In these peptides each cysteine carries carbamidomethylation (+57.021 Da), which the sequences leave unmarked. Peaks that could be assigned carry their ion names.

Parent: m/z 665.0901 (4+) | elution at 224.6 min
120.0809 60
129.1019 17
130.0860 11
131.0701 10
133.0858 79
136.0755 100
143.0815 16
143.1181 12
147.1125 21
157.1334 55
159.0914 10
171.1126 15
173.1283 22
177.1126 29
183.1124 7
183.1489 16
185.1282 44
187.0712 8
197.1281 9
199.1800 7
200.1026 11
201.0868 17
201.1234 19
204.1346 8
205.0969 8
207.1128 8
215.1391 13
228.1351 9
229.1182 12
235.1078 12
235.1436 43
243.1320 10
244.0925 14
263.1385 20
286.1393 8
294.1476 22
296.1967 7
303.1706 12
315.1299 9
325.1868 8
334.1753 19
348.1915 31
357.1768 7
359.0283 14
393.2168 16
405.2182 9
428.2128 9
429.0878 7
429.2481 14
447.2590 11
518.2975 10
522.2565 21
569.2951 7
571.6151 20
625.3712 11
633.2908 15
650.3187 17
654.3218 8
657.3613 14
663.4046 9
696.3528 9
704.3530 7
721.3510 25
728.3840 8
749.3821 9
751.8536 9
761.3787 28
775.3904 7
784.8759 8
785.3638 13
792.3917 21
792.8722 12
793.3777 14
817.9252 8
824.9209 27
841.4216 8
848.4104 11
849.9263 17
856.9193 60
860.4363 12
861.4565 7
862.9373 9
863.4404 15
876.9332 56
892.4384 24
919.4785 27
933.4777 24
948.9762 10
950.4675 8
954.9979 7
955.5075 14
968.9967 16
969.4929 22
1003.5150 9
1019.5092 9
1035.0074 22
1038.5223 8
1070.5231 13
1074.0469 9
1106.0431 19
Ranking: unidentified
Measured neutral mass: 2656.331 Da

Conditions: Source species: Homo sapiens. Sample conditions: strain: SUM159; material: cancer cells; resistance: MZ1-resistant; extract: total proteome. The protein sample was treated with trypsin for digestion. Fragmentation was done with HCD.